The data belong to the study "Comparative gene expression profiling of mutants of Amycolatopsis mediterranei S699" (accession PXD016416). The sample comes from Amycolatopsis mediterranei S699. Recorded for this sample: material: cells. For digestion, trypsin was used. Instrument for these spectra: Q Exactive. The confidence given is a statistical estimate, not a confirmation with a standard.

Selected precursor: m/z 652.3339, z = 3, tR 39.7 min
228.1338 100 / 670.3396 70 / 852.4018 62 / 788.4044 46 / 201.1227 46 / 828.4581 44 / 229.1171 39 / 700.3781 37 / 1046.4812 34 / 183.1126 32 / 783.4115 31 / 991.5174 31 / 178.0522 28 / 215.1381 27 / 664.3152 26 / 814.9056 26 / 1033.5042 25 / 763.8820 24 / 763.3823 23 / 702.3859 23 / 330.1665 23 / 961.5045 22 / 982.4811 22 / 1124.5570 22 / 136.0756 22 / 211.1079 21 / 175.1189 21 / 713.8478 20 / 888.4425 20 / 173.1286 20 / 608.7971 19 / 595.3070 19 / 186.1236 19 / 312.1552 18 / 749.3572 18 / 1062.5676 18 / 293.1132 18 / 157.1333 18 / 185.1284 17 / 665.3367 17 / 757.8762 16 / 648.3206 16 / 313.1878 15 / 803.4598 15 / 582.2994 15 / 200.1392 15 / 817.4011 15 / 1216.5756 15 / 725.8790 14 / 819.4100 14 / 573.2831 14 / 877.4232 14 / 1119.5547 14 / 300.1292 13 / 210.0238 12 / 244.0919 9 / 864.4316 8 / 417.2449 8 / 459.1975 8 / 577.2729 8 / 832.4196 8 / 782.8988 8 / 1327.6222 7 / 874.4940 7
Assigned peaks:
  175.1189 y1 +R
  852.4018 y8
  1046.4812 y10 +GH
  573.2831 y11 2+ +V
  1216.5756 y12 +A
  608.7971 y12 2+
  665.3367 y13 2+ +I
  757.8762 y16 2+ +GGA
  814.9056 y17 2+ +N
  864.4316 y18 2+ +V
  228.1338 b2 +LN
  788.4044 y8-CH4SO
  982.4811 y10-CH4SO
  725.8790 y16-CH4SO 2+
  749.3572 y16-NH3 2+
  782.8988 y17-CH4SO 2+
  211.1079 b2-NH3
  200.1392 a2
  300.1292 internal NGGA
  313.1878 internal GAIA
Call: LNVNGGAIAVGHPFGM[Oxidation]TGAR
Est. probability: 90%
Chemical formula: C84H135N27O25S | Intensity explained: 35% | Bonds covered: 9 of 19 | Organism: Amycolatopsis mediterranei | Measured neutral mass: 1953.980 Da
Likely also present: LDTVVVSSQHADGIDLER/3 at m/z 652.00, with b2 229.1171, b3 330.1665, y3 417.2449, y7 817.4011, y8 888.4425, y12 1327.6222